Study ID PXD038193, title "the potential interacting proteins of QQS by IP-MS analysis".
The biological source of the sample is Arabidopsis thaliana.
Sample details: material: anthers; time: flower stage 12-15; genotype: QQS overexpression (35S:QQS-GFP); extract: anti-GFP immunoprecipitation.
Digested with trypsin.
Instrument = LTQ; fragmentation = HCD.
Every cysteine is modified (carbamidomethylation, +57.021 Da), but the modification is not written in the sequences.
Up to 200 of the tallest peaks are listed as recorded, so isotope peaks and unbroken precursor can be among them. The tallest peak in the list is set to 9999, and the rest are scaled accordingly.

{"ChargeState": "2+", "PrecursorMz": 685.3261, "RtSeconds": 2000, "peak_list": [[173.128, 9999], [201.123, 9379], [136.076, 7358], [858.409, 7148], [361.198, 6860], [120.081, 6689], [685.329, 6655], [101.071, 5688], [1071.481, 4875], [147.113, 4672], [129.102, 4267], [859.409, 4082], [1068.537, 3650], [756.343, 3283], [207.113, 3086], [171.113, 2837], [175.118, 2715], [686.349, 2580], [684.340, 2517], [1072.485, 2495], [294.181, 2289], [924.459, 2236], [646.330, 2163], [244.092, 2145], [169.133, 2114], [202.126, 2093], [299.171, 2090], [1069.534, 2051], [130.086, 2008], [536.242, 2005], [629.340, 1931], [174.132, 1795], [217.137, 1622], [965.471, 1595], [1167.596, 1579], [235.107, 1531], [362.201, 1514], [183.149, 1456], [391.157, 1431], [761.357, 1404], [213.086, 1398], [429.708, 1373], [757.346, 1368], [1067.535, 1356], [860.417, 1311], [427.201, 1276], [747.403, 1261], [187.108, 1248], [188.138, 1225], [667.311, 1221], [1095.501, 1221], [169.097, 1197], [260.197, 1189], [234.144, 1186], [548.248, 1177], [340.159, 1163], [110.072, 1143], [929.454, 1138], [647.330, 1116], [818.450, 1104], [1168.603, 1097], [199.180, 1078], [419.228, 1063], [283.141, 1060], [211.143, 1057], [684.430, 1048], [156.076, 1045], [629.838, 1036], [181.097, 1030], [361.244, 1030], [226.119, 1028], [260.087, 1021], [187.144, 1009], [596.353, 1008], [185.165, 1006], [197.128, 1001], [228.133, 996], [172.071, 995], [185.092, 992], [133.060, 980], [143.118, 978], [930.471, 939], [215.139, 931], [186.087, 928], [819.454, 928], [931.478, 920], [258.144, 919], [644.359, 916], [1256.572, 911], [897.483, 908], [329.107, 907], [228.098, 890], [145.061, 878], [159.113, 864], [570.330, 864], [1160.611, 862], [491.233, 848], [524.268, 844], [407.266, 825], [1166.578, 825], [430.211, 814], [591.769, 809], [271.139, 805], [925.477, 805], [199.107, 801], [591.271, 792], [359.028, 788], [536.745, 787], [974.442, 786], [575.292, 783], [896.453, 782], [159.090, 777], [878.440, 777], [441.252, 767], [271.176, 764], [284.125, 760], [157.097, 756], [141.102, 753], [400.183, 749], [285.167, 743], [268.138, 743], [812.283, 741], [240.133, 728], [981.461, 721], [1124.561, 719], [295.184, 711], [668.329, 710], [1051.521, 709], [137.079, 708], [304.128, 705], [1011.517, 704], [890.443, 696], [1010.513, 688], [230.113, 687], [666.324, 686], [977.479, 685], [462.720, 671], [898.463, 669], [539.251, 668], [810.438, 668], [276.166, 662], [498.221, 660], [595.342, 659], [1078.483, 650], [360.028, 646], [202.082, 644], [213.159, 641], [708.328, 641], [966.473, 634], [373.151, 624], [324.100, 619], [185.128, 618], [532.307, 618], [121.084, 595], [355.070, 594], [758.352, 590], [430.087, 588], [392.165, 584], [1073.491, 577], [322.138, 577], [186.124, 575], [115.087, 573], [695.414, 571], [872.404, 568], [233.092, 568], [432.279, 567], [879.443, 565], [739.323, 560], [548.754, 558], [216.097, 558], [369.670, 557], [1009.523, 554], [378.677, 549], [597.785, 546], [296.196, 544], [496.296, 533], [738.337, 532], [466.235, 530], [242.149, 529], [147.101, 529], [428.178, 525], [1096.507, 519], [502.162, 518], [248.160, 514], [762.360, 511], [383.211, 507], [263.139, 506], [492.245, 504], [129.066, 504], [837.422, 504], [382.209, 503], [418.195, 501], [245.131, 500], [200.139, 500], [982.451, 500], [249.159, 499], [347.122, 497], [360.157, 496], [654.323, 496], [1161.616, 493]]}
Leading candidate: IGQPDCEYFLK
Probability correct: 99%
Formula: C62H92N14O19S; Mass error: -0.5 ppm; Backbone bonds with an ion: 7 of 10
Marked peaks:
* 147.11 = y1
* 260.20 = y2
* 407.27 = y3
* 570.33 = y4
* 1071.48 = y8
* 536.24 = y8(2+)
* 1256.57 = y10
* 171.11 = b2
* 299.17 = b3
* 129.10 = y1-H2O
* 130.09 = y1-NH3
* 591.27 = y9-H2O(2+)
* 143.12 = a2
* 271.18 = a3
* 685.33 = p(2+)
* 283.14 = GQP internal
* 502.16 = PDCE internal
* 101.07 = immonium Q
* 120.08 = immonium F
* 136.08 = immonium Y
* 121.08 = immonium F M+1
* 137.08 = immonium Y M+1
* 536.75 = y8(2+) M+1
* 591.77 = y9-H2O(2+) M+1
* 1072.49 = y8 M+1
* 1073.49 = y8 M+2
Another precursor seems to contribute: QRPVCDPAGNVPDAVDWR, 3+, precursor 684.66. Ions: y1 175.12, b2 285.17, y2 361.20, y4 575.29, y5 646.33, b6 756.34, y6 761.36, y7 858.41, b9 981.46, b10 1095.50